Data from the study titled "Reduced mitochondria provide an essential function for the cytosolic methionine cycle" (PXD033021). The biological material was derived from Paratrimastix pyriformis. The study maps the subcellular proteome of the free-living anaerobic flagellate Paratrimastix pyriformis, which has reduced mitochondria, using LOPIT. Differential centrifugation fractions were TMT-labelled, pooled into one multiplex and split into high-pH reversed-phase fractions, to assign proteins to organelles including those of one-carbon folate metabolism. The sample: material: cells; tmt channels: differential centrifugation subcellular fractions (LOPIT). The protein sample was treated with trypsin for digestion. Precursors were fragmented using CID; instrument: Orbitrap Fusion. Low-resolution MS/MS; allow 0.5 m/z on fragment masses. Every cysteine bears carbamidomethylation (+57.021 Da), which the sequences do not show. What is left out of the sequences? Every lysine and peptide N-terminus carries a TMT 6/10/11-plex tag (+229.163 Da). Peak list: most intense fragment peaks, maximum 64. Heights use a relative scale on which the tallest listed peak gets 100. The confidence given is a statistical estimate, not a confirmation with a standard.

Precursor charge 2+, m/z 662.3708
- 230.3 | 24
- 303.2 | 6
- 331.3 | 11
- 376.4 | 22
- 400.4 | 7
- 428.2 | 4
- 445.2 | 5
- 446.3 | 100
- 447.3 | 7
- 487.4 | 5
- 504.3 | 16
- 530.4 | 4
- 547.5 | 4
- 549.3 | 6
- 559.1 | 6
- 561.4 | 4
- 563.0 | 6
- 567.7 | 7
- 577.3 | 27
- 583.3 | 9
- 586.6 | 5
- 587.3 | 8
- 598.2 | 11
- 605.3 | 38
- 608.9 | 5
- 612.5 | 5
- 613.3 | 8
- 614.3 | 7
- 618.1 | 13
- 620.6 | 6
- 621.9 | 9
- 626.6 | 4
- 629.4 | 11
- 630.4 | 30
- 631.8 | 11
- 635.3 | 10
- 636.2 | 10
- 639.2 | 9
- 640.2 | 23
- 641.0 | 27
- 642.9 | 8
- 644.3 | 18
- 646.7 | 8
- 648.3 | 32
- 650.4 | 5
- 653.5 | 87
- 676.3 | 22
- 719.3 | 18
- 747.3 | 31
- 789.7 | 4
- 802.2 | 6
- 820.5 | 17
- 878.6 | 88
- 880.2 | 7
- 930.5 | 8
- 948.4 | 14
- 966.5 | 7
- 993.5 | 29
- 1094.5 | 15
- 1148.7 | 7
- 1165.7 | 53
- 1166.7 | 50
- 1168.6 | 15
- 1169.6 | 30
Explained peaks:
376.4 y1+ +K
504.3 y2+ +Q
605.3 y3+ +T
676.3 y4+ +A
747.3 y5+ +A
878.6 y6+ +M
993.5 y7+ +D
331.3 b1+ +T
446.3 b2+ +D
577.3 b3+ +M
648.3 b4+ +A
719.3 b5+ +A
820.5 b6+ +T
948.4 b7+ +Q
587.3 y3-H2O+
428.2 b2-H2O+
559.1 b3-H2O+
630.4 b4-H2O+
930.5 b7-H2O+
303.2 a1+
549.3 a3+
653.5 precursor-H2O++
447.3 b2+ 13C
Best hit: TDMAATQK [high]
Precursor mass error: +0.0 ppm; Explained intensity: 57%; Bond coverage: 7 of 7; Observed mass: 1322.727 Da; Residues the ladder does not order: none